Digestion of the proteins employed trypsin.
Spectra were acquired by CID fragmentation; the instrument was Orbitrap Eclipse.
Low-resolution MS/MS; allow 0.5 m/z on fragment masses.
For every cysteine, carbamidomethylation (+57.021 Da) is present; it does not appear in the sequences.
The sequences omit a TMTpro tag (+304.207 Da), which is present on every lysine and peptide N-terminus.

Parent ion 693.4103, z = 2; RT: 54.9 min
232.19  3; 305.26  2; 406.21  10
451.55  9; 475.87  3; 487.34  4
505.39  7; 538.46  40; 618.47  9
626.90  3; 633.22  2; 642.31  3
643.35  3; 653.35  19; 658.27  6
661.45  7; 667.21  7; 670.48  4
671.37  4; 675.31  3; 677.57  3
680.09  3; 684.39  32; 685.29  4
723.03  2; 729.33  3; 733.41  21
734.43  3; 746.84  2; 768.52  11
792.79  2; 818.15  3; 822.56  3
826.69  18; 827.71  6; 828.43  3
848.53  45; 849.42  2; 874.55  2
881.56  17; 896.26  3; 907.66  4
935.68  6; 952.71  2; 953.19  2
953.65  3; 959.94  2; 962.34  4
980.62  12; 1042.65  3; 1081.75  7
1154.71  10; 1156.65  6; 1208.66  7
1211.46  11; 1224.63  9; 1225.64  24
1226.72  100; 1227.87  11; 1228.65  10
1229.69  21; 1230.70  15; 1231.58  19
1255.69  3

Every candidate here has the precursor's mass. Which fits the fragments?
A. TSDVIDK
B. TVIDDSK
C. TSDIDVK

B = TVIDDSK. Counting the matched b and y ions gives 4 for A, 12 for B and 4 for C.

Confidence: 99%
Interpreted peaks:
* 451.55 = y(1)
* 538.46 = y(2)
* 653.35 = y(3)
* 768.52 = y(4)
* 881.56 = y(5)
* 980.62 = y(6)
* 406.21 = b(1)
* 505.39 = b(2)
* 618.47 = b(3)
* 733.41 = b(4)
* 848.53 = b(5)
* 935.68 = b(6)
* 487.34 = b(2)-H2O
* 684.39 = precursor-H2O^2
* 734.43 = b(4) M+1
* 849.42 = b(5) M+1